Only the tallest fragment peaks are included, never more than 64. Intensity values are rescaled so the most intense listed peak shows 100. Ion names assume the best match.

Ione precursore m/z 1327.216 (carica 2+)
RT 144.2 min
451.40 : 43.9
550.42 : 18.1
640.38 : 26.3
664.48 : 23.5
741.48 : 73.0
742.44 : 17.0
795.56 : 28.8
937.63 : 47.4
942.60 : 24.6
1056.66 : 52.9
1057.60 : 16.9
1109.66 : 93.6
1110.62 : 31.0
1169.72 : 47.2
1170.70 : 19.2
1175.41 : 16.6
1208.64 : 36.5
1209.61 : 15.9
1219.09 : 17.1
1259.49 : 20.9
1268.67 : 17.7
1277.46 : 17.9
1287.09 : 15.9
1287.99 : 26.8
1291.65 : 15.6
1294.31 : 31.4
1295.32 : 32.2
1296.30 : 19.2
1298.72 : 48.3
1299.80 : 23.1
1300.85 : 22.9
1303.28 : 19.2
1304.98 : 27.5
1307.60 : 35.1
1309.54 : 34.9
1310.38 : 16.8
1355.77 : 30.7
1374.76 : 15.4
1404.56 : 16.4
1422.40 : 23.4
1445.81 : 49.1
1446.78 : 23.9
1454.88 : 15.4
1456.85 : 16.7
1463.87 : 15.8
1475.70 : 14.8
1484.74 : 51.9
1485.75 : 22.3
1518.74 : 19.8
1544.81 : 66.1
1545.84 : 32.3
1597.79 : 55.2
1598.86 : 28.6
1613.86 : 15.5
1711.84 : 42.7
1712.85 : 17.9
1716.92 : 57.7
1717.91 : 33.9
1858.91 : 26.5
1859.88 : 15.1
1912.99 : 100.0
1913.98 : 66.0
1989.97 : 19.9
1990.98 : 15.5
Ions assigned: y14 1912.99; b8 1109.66; b4 741.48; y10 1544.81; y14 isotope 1913.98; y12 1716.92; b12 1597.79; y6 1056.66; b11 1484.74; y9 1445.81; y8 1298.72; b6 937.63; y7 1169.72; y1 451.40; b13 1711.84; b9 1208.64; y12 isotope 1717.91; y10 isotope 1545.84; b8 isotope 1110.62; b10 1355.77; y4 795.56; b12 isotope 1598.86; b14 1858.91; b3 640.38; y5 942.60; y9 isotope 1446.78; y3 664.48; y8 isotope 1299.80; b11 isotope 1485.75; b15 1989.97; y7 isotope 1170.70; y2 550.42; b13 isotope 1712.85; b4 isotope 742.44; y6 isotope 1057.60; b9 isotope 1209.61; b15 isotope 1990.98; b14 isotope 1859.88
Sequences that fit:
1) (tmtpro)-TSFTPVGDVFELNFMNVK(tmtpro), confident, 99%
Elemental formula: C110[13C]14H191N23[15N]4O34S
Bonds covered: 13 of 17
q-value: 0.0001
Protein: Dolichyl-diphosphooligosaccharide--protein glycosyltransferase subunit 2 (RPN2, P04844)
Position in protein: 323-340

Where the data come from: Sample origin: Homo sapiens. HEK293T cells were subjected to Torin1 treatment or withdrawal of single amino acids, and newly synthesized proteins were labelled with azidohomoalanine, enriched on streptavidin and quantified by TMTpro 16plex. Recorded for this sample: strain: HEK293T; material: cultured cells; extract: AHA-labelled newly synthesized proteins, streptavidin enrichment. The peptides come from proteins digested with trypsin. Acquisition details: instrument Orbitrap Fusion Lumos, fragmentation CID. Low-resolution MS/MS; allow 0.5 m/z on fragment masses.